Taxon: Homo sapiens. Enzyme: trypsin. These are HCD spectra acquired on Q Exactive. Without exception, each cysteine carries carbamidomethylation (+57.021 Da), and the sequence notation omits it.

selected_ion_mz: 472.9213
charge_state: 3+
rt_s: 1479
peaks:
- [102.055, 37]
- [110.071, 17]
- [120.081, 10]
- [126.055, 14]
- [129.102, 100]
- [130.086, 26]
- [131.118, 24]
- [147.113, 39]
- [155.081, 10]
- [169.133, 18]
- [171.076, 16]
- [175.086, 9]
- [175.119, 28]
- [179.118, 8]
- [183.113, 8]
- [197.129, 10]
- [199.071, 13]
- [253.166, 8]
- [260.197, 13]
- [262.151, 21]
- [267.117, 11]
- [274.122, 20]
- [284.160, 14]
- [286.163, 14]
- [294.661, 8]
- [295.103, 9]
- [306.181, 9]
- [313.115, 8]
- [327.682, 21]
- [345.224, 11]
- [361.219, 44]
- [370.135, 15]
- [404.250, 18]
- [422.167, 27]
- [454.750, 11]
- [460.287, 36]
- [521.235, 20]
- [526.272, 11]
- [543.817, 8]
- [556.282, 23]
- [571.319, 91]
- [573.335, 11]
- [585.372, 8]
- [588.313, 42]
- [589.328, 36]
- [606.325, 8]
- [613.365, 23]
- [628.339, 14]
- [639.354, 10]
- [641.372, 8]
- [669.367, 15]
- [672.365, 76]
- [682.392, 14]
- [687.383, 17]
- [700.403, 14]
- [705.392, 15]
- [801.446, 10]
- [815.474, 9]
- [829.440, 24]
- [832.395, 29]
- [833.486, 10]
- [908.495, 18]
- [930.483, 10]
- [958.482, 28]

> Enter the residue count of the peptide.
The peptide has 13 residues.

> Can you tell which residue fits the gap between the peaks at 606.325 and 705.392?
gap=99.067; residue=valine (V); residue mass=99.068

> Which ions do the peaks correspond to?
102.055 -> a1; 129.102 -> y1-18; 130.086 -> y1-17; 147.113 -> y1; 199.071 -> b2-18; 260.197 -> y2; 294.661 -> y5-18^2; 313.115 -> b3-18; 370.135 -> b4-18; 404.250 -> y4; 543.817 -> y10^2; 588.313 -> y5-18; 606.325 -> y5; 687.383 -> y6-18; 705.392 -> y6; 815.474 -> y7-18; 833.486 -> y7

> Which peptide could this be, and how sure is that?
ESNGPVKVW[Oxidation]GSIK
Confidence in the match: highly likely
Next best: none

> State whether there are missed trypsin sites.
Missed sites: 1, after K7.

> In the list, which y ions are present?
y1, y2, y4, y5, y6, y7 and y10.

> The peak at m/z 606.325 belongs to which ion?
m/z 606.325, ion y5, the last 5 residues (WGSIK), charge 1+.